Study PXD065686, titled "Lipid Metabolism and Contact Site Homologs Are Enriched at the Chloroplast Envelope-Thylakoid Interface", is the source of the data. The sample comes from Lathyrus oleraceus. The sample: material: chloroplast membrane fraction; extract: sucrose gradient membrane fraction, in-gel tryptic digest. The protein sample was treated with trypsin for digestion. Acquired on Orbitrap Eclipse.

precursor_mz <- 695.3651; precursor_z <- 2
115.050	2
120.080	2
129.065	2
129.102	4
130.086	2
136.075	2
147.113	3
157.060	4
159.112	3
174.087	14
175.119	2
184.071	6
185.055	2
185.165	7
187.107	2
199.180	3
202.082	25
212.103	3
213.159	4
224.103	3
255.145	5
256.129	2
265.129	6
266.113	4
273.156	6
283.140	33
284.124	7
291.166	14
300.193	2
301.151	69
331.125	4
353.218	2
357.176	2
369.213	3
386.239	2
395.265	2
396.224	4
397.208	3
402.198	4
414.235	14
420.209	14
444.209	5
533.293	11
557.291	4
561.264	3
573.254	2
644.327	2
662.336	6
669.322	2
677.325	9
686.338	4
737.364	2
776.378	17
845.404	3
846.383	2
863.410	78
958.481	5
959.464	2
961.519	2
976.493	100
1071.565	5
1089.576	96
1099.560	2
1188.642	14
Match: NSVILSNELEGSK
Certainty: almost certain, 99%
Mods: none | Elemental formula: C58H100N16O23 | Error: +0.7 ppm | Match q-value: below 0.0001 | Taxon: Pisum sativum
Peak labels: 976.493 y9; 1089.576 y10; 863.410 y8; 301.151 b3; 283.140 b3-H2O; 202.082 b2; 776.378 y7; 1188.642 y11; 414.235 b4; 174.087 a2; 420.209 y4; 291.166 y3; 533.293 y5; 185.165 VI-CO internal; 284.124 b3-NH3; 184.071 b2-H2O; 662.336 y6; 273.156 a3; 958.481 y9-H2O; 444.209 LSNE internal; 1071.565 y10-H2O; 129.102 y1-H2O; 213.159 VI internal; 396.224 b4-H2O; 402.198 y4-H2O; 331.125 SNE internal; 845.404 y8-H2O; 147.113 y1; 397.208 b4-NH3; 159.112 SV-CO internal; 357.176 NEL internal; 846.383 y8-NH3; 959.464 y9-NH3; 1099.560 b10; 300.193 SVI internal; 185.055 b2-NH3; 386.239 a4; 187.107 SV internal; 130.086 y1-NH3; 644.327 y6-H2O